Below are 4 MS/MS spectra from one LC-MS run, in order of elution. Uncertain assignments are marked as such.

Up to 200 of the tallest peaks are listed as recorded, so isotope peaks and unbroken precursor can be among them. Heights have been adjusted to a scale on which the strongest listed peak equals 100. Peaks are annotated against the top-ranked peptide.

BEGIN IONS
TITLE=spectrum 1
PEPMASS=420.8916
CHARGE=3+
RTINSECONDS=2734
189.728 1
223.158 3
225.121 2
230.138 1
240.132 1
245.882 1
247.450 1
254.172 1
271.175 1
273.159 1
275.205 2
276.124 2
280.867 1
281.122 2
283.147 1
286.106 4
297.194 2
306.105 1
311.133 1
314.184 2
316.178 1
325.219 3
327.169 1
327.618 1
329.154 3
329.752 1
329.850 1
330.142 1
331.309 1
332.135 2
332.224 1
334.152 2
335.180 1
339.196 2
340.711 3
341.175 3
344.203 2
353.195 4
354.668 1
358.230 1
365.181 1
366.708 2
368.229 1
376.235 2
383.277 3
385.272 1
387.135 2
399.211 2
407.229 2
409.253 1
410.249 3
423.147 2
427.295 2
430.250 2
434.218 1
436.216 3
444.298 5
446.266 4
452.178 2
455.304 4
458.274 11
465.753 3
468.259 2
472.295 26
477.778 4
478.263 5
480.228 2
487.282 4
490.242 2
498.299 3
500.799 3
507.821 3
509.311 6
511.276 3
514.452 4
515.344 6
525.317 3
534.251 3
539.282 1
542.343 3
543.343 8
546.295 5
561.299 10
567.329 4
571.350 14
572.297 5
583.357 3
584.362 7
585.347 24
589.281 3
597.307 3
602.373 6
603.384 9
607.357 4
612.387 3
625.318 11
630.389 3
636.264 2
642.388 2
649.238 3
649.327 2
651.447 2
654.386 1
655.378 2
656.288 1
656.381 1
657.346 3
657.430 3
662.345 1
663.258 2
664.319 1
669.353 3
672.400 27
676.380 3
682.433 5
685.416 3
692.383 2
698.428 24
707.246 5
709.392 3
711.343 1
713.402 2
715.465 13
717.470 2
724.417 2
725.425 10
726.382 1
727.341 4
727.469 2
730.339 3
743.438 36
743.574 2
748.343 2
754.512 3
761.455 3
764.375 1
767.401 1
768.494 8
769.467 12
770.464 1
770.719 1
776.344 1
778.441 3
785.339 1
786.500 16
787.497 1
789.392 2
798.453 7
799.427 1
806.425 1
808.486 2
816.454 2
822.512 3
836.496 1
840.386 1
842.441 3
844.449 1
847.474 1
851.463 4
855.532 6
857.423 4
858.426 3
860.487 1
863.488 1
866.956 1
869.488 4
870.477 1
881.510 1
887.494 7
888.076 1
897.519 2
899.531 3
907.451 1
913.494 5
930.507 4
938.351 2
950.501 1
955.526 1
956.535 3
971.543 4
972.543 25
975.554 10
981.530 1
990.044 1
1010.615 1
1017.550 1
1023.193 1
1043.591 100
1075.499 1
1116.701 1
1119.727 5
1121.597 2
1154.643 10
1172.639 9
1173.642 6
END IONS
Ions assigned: y3 +LRR = 444.30 | y4 +A = 515.34 | y5 +S = 602.37 | y6 +L = 715.47 | y6++ = 358.23 | y7 +A = 786.50 | y8++ +E = 458.27 | y9 +G = 972.54 | y10 +A = 1043.59 | y11 +E = 1172.64 | y5-H2O = 584.36 | y5-NH3 = 585.35 | y6-NH3 = 698.43 | y7-H2O = 768.49 | y7-NH3 = 769.47 | y8-H2O = 897.52 | y9-NH3 = 955.53 | y9-H2O++ = 477.78 | y9-NH3++ = 478.26 | y11-H2O = 1154.64 | y7-NH3 13C = 770.46 | y7 13C = 787.50 | y9-NH3 13C = 956.54 | y11 13C = 1173.64
Top candidate: SEAGEALSALRR at M+1
Estimated confidence: 99%
Could also be: -
Mods: none
Formula: C51H90N18O19
Protein: BICD family-like cargo adapter 2 (BICDL2, A1A5D9)
Neutral mass: 1259.653 Da (M+1 peak)

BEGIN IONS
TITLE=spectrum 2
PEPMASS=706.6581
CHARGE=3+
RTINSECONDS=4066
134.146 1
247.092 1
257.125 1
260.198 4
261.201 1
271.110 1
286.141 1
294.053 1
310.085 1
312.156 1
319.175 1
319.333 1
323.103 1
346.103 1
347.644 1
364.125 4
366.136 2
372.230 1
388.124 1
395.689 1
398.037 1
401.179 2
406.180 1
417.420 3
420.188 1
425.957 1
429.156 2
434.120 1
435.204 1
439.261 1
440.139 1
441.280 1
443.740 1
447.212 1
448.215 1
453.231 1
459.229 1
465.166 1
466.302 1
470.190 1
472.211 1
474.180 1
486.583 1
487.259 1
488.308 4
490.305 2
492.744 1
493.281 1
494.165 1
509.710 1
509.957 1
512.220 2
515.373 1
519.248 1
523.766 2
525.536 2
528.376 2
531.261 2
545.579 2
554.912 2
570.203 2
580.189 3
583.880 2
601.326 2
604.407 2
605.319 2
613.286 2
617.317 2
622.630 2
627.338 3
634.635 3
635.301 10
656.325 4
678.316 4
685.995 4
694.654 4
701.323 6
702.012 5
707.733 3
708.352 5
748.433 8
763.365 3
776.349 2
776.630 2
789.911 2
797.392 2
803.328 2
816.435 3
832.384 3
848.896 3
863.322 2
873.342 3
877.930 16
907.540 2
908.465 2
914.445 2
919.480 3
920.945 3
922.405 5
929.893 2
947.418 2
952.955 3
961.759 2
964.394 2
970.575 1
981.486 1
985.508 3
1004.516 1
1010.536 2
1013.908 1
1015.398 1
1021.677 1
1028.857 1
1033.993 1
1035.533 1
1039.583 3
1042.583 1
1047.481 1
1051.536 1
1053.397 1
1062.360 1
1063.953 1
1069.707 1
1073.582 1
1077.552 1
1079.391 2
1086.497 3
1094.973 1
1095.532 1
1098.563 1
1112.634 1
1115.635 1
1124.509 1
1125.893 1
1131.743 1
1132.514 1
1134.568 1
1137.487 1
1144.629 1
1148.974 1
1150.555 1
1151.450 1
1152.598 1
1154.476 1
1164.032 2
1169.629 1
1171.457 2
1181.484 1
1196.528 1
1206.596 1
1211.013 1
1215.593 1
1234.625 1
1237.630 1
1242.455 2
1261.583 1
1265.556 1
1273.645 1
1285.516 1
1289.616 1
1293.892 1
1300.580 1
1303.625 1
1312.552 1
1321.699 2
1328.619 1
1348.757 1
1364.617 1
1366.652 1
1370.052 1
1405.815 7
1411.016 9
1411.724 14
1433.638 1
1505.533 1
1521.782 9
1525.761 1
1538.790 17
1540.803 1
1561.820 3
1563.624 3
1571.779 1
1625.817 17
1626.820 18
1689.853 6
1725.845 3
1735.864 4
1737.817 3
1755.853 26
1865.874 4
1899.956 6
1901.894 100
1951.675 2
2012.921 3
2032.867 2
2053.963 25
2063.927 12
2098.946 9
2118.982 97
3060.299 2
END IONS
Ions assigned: y2 +IK = 260.20 | y4 +LD = 488.31 | y6 +M(+15.99)L = 748.43 | y8 +YK = 1039.58 | y12 = 1538.79 | y15 +M(+31.99)EA = 1901.89 | y15+++ = 634.64 | b5 = 580.19 | b9 = 1079.39 | b10 +Y = 1242.46 | b15++ = 929.89 | y16-H2O = 2012.92 | b9-NH3 = 1062.36 | y2 13C = 261.20
Top candidate: SEM(+31.99)EAQNQEYKM(+15.99)LLDIK
Estimated confidence: 35%
Could also be: anything else (confidence 65%)
Neutral mass: 2116.952 Da

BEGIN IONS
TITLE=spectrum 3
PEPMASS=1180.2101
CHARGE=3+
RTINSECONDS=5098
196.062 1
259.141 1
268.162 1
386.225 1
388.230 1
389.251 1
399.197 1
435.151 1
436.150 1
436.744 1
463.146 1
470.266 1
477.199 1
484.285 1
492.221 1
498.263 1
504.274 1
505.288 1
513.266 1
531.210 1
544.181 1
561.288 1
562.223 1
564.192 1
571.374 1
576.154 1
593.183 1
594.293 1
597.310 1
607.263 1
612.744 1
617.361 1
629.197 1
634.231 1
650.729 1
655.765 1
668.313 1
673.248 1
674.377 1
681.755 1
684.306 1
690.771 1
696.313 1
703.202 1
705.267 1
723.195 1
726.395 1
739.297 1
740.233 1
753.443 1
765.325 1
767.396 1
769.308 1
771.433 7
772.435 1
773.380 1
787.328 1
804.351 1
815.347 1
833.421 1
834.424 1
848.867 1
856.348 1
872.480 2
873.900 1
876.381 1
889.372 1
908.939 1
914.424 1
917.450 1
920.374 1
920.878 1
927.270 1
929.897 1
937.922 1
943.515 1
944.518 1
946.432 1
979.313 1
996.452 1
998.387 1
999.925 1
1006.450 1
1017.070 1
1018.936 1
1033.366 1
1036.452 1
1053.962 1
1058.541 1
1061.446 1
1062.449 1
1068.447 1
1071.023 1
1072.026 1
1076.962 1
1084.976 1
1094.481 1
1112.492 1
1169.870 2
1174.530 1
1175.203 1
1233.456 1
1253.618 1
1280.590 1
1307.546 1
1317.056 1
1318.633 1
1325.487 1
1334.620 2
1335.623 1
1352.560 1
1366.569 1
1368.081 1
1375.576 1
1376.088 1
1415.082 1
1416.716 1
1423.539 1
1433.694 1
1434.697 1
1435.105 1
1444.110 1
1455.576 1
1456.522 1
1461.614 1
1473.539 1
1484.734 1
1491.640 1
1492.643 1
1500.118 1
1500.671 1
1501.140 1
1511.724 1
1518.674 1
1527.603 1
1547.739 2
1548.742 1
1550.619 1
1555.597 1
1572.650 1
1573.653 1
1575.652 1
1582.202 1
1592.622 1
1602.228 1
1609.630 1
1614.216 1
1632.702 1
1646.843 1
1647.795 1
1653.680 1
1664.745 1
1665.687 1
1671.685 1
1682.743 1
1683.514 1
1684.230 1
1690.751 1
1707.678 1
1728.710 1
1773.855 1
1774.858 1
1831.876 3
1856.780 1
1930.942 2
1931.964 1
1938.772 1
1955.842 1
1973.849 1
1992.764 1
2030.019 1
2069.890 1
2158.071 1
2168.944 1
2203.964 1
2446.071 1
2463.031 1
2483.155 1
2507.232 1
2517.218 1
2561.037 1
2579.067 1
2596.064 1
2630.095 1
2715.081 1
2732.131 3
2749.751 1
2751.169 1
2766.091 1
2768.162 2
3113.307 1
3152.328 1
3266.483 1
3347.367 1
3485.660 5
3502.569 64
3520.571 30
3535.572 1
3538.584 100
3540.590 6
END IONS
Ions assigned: y3 +LTR = 389.25 | y4 +D = 504.27 | y5 +I = 617.36 | y6 +G = 674.38 | y7 +P = 771.43 | y7++ = 386.23 | y8 +T = 872.48 | y8++ = 436.74 | y9 +A = 943.52 | y10 +D = 1058.54 | y12 +EM = 1318.63 | b18++ = 1061.45 | b22 = 2596.06 | b24 +AT = 2768.16 | b26++ +PG = 1461.61 | b30++ = 1682.74 | y2-NH3 = 259.14 | b11-NH3++ = 690.77 | b19-NH3 = 2203.96 | b21-H2O = 2463.03 | b22-NH3 = 2579.07 | b24-NH3 = 2751.17 | b24-H2O++ = 1375.58 | b24-NH3++ = 1376.09 | parent-NH3+++ = 1174.53 | y7 13C = 772.44 | y9 13C = 944.52
Top candidate: NHEEEMKEFSNQVVGQVNVEMDATPGIDLTR + a sodium ion in place of a proton (+21.982 Da) (site open)
Estimated confidence: 40%
Could also be: anything else (confidence 60%)
Neutral mass: 3537.608 Da

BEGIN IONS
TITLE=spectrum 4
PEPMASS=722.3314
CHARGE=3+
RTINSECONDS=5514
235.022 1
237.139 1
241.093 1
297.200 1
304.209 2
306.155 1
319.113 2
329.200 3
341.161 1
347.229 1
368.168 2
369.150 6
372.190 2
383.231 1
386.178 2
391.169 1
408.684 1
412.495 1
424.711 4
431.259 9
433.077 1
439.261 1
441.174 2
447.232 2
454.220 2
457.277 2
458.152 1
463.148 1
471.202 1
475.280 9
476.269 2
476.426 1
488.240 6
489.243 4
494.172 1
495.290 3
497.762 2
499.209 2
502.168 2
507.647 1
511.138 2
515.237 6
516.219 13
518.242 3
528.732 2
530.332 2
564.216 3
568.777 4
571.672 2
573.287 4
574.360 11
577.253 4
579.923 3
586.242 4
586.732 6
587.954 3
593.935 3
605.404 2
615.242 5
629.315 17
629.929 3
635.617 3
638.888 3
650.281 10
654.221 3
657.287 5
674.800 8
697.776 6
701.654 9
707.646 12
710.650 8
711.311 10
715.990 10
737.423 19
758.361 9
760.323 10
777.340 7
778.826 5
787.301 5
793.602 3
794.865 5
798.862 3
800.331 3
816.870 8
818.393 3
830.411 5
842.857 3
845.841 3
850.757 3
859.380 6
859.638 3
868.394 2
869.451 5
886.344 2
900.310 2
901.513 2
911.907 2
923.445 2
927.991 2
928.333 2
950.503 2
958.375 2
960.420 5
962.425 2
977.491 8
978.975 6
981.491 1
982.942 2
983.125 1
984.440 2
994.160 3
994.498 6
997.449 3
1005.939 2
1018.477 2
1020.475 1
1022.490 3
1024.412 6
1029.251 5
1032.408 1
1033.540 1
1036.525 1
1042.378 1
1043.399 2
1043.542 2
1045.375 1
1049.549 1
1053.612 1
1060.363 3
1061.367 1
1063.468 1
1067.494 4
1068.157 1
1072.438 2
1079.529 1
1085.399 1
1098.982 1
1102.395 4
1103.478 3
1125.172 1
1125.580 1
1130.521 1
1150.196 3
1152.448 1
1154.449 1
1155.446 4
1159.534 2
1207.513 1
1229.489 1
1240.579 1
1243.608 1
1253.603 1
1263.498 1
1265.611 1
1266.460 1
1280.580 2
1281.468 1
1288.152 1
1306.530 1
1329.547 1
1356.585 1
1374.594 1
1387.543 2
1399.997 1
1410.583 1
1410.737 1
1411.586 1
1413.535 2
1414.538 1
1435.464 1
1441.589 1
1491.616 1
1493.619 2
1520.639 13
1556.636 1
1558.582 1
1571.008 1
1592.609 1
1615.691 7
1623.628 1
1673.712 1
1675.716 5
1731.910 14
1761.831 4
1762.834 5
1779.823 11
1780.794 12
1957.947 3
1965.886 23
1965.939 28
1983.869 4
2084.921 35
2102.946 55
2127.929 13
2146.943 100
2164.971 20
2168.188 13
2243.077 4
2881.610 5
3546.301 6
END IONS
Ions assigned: y3 +TVK = 347.23 | y4 +Q = 475.28 | y5 +V = 574.36 | y6 +Y = 737.42 | y8++ +QE = 497.76 | y12++ = 760.32 | y13++ +I = 816.87 | y14 +F = 1779.82 | y15 +W = 1965.89 | b3 +QAW = 386.18 | b8 = 1018.48 | y4-H2O = 457.28 | y8-NH3 = 977.49 | y13-NH3 = 1615.69 | b3-H2O = 368.17 | b3-NH3 = 369.15 | b4-H2O = 515.24 | b4-NH3 = 516.22 | b5-NH3 = 629.32 | b6-NH3 = 758.36 | b9-NH3 = 1154.45 | b11-H2O = 1410.58 | parent = 2164.97 | b11-H2O 13C = 1411.59
Top candidate: QAWFIENEEQEYVQTVK with an aluminium ion in place of three protons (+23.958 Da); the site is not settled
Estimated confidence: 90%
Could also be: -
Protein: Annexin A1 (ANXA1, P04083)
Neutral mass: 2163.972 Da

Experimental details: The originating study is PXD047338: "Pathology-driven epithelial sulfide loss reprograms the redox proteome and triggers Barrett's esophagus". The sample derives from Homo sapiens. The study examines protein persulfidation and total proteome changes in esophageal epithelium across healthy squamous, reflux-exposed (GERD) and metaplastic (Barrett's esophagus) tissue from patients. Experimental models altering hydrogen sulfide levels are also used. Conditions of this sample: material: esophageal biopsy. Protease: trypsin. The spectra were recorded on timsTOF Pro 2.